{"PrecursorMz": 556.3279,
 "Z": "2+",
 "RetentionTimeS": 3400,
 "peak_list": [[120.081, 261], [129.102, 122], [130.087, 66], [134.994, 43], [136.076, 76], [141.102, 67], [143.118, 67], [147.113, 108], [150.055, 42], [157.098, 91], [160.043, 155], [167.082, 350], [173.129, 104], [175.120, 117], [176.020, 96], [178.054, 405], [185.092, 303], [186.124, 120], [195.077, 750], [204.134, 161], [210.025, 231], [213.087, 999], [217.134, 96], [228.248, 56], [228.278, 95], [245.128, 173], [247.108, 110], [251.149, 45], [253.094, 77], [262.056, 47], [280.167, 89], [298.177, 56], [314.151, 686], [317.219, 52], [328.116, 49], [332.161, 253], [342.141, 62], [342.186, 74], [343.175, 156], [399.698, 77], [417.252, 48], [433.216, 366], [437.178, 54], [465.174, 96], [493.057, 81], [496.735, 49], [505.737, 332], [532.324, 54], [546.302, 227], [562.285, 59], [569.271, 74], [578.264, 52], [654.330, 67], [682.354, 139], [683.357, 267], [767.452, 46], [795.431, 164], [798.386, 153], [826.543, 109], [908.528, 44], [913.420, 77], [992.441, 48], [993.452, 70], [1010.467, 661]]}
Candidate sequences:
1) RADPEILLGK	90%
PTMs: none
Matched intensity: 12%
Measured neutral mass: 1110.641 Da
Peak assignments:
- b7, 795.431
- y2, 204.134
- b3, 343.175
- b6, 682.354
- y1-H2O, 129.102
- y2-H2O, 186.124
- y1, 147.113
- b5, 569.271
- y1-NH3, 130.087
- y3, 317.219
- b8, 908.528

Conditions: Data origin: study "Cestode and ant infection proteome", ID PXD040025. The sample material stems from Temnothorax nylanderi. The peptides come from proteins digested with trypsin. MS2 spectra: HCD, acquired on Q Exactive HF.